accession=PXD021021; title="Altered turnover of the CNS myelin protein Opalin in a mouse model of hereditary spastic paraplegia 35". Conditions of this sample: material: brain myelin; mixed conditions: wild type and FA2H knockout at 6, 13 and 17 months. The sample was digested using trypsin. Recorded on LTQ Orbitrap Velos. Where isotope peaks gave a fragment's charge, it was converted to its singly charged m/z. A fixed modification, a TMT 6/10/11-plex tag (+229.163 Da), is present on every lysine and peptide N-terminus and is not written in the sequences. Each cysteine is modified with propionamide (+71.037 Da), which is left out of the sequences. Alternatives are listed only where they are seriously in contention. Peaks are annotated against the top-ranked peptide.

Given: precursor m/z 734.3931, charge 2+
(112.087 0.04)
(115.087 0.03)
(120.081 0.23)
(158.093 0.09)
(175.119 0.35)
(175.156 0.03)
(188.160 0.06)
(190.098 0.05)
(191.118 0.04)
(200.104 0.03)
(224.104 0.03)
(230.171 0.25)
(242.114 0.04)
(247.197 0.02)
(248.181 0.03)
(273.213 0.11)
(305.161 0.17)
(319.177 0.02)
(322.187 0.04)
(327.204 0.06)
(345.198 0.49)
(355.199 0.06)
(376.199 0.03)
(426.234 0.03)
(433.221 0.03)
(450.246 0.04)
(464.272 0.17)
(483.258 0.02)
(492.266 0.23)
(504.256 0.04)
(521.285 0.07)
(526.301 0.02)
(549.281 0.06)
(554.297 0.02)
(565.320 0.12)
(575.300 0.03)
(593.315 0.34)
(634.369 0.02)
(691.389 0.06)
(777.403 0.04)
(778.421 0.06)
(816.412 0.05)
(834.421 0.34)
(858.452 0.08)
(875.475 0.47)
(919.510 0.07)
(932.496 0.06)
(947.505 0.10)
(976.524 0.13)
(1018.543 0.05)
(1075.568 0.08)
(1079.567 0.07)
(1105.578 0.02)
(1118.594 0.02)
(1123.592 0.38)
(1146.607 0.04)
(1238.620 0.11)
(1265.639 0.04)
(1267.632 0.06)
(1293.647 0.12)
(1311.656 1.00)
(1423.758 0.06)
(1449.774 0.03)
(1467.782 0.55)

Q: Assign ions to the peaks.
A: 1467.782 -> prec; 345.198 -> b1; 875.475 -> y9; 1123.592 -> y11; 175.119 -> y1; 834.421 -> b6; 593.315 -> b3; 230.171 -> tag ion; 492.266 -> b2; 120.081 -> Imm-F; 305.161 -> y2-17; 464.272 -> a2; 976.524 -> y10; 565.320 -> a3; 947.505 -> b7; 158.093 -> y1-17; 858.452 -> y9-17; 1075.568 -> b9; 521.285 -> y5; 919.510 -> a7; 778.421 -> y8; 355.199 -> internal PSGI; 691.389 -> y7; 1018.543 -> b8; 816.412 -> b6-18; 242.114 -> internal PSG; 777.403 -> b5; 1146.607 -> b10; 112.087 -> Imm-R-17; 322.187 -> y2; 450.246 -> y4; 504.256 -> y5-17; 426.234 -> internal PSGIA; 433.221 -> y4-17; 376.199 -> y3-17; 575.300 -> b3-18; 200.104 -> internal AGA; 224.104 -> internal PSG-18; 1105.578 -> y11-18; 634.369 -> y6; 483.258 -> internal PSGIAG

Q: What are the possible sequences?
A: DFTPSGIAGAFR
Probability correct: 0.99

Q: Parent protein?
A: ATP synthase F(0) complex subunit f, mitochondrial (Atp5mf, P56135), residues 28 to 39.